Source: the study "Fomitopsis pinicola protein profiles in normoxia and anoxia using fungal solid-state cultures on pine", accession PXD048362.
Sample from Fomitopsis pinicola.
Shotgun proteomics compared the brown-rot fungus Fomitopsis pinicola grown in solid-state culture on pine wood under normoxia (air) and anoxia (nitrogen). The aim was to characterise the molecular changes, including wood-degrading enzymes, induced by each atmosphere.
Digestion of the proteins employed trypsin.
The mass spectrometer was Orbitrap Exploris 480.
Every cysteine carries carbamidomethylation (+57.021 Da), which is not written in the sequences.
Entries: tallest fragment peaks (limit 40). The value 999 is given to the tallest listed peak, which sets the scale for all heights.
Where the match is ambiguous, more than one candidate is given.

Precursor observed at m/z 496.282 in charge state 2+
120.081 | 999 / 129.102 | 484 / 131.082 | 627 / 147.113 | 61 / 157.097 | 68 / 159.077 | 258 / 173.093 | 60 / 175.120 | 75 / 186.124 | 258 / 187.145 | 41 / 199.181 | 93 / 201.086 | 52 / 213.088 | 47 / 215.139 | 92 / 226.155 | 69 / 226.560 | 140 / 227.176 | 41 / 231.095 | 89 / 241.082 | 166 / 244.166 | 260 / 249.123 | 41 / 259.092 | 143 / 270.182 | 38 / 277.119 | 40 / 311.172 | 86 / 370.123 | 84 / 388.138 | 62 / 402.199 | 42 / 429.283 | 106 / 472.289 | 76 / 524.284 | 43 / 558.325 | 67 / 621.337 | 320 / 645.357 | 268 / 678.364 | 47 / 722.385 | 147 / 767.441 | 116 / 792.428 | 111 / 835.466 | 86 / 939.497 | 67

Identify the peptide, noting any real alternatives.
GVITPSYVR - confident

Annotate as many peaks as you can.
129.102 = a2 | 157.097 = b2 | 175.120 = y1 | 270.182 = b3 | 311.172 = y5++ | 524.284 = y4 | 621.337 = y5 | 722.385 = y6 | 835.466 = y7
Apparently also in the isolation window: SAEEEFFSEGKPK [z=3] - 147.113 = y1 | 159.077 = b2 | 244.166 = y2 | 429.283 = y4 | 558.325 = y5 | 645.357 = y6 | 792.428 = y7 | 939.497 = y8